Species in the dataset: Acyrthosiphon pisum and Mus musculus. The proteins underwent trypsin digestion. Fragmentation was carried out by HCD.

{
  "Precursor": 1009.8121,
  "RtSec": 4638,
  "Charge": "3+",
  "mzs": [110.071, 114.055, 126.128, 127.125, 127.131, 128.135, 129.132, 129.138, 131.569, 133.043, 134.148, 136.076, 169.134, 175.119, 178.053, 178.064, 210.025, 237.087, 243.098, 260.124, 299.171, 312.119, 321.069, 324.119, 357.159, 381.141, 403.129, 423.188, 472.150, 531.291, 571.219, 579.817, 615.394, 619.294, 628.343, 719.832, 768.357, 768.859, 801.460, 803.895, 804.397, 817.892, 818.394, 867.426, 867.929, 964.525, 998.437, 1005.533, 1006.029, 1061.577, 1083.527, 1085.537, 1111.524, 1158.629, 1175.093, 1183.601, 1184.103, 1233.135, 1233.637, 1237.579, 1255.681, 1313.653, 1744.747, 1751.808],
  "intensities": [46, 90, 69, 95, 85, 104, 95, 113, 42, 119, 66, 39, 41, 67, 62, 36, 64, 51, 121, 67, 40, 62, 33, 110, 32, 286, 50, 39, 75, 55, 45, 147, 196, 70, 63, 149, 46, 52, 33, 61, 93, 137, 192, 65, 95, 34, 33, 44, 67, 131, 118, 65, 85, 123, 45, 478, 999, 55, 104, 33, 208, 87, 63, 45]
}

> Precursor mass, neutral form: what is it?
Multiplying (m/z − 1.00728) by 3 gives a neutral mass of 3026.414 Da.

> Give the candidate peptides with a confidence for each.
[Acetyl]-AEC[Carbamidomethyl]C[Carbamidomethyl]VPVC[Carbamidomethyl]PRPMC[Carbamidomethyl]IPPPYADLGKAAR
Confidence in the match: very high

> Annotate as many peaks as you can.
114.06 b1; 133.04 imm(C(cam)); 136.08 imm(Y); 175.12 y1; 243.10 b2; 357.16 internal C[Carbamidomethyl]VP; 403.13 b3; 531.29 y10(2+); 579.82 y11(2+); 615.39 y6; 628.34 y12(2+); 801.46 y8; 964.53 y9; 1005.53 y18(2+); 1006.03 y18(2+)+i; 1061.58 y10; 1085.54 y19(2+); 1158.63 y11; 1175.09 y21-17(2+); 1183.60 y21(2+); 1184.10 y21(2+)+i; 1233.14 y22(2+); 1233.64 y22(2+)+i; 1255.68 y12

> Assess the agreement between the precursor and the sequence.
The calculated value is m/z 1009.8092, and the resulting error is +2.9 ppm.

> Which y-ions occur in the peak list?
y1, y6, y8, y9, y10, y11, y12, y18, y19, y21 and y22.

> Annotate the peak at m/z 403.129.
Identity of m/z 403.129: b3 - the first 3 residues (AEC), charge 1+.

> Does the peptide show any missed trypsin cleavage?
The number of missed sites is 1: after K23.